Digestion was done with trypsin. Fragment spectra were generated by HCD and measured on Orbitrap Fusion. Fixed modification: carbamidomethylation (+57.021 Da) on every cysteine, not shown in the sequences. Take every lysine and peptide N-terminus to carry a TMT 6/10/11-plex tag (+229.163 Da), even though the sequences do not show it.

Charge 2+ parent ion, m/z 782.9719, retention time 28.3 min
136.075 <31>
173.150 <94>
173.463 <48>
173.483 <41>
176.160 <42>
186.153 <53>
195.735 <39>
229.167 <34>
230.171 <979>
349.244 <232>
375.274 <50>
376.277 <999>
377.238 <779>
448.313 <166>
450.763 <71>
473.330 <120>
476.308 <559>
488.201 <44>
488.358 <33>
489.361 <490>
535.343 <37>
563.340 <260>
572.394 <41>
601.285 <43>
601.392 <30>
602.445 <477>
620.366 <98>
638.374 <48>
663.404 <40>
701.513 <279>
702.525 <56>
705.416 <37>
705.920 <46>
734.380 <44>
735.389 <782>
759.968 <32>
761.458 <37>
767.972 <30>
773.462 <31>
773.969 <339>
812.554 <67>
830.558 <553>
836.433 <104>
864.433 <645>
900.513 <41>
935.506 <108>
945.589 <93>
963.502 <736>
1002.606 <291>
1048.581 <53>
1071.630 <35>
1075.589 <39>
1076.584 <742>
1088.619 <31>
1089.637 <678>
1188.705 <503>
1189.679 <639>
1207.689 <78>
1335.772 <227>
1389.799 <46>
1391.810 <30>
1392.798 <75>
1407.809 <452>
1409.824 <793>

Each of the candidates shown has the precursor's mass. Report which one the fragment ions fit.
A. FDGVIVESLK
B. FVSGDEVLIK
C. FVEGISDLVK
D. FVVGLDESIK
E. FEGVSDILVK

B - FVSGDEVLIK.

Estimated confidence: 0.99
Assignments: 230.171 whole tag; 349.244 a1; 376.277 y1; 377.238 b1; 448.313 a2; 476.308 b2; 489.361 y2; 535.343 a3; 563.340 b3; 602.445 y3; 620.366 b4; 701.513 y4; 735.389 b5; 773.969 p-18^2; 812.554 y5-18; 830.558 y5; 836.433 a6; 864.433 b6; 935.506 a7; 945.589 y6; 963.502 b7; 1002.606 y7; 1071.630 y8-18; 1076.584 b8; 1089.637 y8; 1188.705 y9; 1189.679 b9